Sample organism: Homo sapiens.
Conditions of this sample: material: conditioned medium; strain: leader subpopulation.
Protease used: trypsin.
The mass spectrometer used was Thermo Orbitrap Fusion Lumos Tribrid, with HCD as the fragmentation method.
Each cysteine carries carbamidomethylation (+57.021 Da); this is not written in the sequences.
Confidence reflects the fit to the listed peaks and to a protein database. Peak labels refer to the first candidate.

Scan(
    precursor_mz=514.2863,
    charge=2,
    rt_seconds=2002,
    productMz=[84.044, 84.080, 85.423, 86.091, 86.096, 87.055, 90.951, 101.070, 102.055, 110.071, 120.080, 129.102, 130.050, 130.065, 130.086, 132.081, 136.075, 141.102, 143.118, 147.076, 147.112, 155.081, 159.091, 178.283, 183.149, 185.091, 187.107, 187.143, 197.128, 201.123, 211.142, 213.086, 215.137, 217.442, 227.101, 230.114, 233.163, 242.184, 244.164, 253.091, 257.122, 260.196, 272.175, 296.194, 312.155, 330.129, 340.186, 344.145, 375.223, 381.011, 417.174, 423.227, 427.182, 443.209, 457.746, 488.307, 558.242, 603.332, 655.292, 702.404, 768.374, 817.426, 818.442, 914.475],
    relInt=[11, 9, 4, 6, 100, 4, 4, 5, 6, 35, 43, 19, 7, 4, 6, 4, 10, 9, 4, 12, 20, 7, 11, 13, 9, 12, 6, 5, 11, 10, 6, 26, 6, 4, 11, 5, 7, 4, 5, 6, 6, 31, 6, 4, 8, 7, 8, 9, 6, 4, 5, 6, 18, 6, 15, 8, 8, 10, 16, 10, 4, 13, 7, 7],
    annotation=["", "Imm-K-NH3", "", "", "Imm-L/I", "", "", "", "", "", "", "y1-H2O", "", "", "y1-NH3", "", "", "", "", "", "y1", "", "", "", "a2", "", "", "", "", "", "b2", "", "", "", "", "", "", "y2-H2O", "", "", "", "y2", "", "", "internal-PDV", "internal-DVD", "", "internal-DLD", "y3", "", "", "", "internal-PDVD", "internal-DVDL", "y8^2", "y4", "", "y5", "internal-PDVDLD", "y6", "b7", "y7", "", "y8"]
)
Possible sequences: {"IPDVDLDLK": "50%", "LPDVDLDLK": "50%"}
Leucine and isoleucine cannot be told apart here.
Measured neutral mass: 1026.558 Da